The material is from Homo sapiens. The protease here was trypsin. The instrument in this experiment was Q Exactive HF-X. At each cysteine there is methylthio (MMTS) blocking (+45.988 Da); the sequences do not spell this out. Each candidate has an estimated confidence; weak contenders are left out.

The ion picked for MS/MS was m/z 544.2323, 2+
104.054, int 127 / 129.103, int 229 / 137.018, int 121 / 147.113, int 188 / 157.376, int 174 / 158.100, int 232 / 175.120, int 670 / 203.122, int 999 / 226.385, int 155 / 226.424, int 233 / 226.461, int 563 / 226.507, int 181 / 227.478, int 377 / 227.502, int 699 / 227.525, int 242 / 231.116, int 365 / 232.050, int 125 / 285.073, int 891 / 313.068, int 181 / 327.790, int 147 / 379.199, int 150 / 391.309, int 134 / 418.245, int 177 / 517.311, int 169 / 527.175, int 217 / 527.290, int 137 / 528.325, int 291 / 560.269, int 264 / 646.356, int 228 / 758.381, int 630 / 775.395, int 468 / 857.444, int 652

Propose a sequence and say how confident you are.
CYEEVKDR
Estimated probability: 99%

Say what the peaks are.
{"175.120": "y1", "285.073": "a2", "313.068": "b2", "379.199": "y6-H2O++", "418.245": "y3", "517.311": "y4", "646.356": "y5", "758.381": "y6-NH3", "775.395": "y6"}